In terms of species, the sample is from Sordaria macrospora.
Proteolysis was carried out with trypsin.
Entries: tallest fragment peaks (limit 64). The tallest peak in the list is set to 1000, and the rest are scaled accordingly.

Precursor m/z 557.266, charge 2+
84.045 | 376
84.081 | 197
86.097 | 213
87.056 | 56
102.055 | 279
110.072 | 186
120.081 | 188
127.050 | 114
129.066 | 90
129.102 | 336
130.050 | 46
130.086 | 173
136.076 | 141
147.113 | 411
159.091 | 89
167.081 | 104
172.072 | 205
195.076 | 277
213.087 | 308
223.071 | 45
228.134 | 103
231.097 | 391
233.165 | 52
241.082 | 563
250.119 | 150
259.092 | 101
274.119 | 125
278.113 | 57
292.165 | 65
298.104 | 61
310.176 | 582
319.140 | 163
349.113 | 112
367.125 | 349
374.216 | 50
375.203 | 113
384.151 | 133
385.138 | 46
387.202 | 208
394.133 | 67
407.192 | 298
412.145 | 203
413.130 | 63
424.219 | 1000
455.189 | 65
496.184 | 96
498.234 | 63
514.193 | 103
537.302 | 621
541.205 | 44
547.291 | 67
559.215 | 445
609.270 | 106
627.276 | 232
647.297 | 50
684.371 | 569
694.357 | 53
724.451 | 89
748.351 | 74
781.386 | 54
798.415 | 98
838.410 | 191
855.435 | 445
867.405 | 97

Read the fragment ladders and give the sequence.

Precursor: m/z 557.266; charge: 2+; neutral mass: 1112.517 Da.

y ions in order from the C-terminus, measured from water plus a proton (19.018):
y1 147.113: +128.095 = K
y2 310.176: +163.063 = Y
y3 424.219: +114.043 = N
y4 537.302: +113.083 = L/I
y5 684.371: +147.069 = F
y6 798.415: +114.044 = N
y7 855.435: +57.020 = G
Subtracting the last y ion from MH+: 258.09 = a mass that would fit E + E

The steps fix <258.09>GNFLNYK, where a mass stands for residues that they leave open. L = Leu or Ile.

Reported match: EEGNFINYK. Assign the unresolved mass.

EE accounts for the 258.09 gap (calc. 258.085).
Whole peptide: calculated 1112.514 Da, measured 1112.517.

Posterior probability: 0.99
What each peak is: 84.045 [immonium E-H2O] | 84.081 [immonium K-NH3] | 86.097 [immonium L/I] | 87.056 [immonium N] | 102.055 [a1] | 120.081 [immonium F] | 129.102 [y1-H2O] | 130.086 [y1-NH3] | 136.076 [immonium Y] | 147.113 [y1] | 172.072 [internal GN] | 228.134 [internal IN] | 231.097 [a2] | 241.082 [b2-H2O] | 250.119 [internal NY-CO] | 259.092 [b2] | 278.113 [internal NY] | 292.165 [y2-H2O] | 298.104 [b3-H2O] | 310.176 [y2] | 319.140 [internal GNF] | 375.203 [internal NFI] | 407.192 [y3-NH3] | 412.145 [b4-H2O] | 413.130 [b4-NH3] | 424.219 [y3] | 537.302 [y4] | 559.215 [b5-H2O] | 684.371 [y5] | 781.386 [y6-NH3] | 798.415 [y6] | 838.410 [y7-NH3] | 855.435 [y7]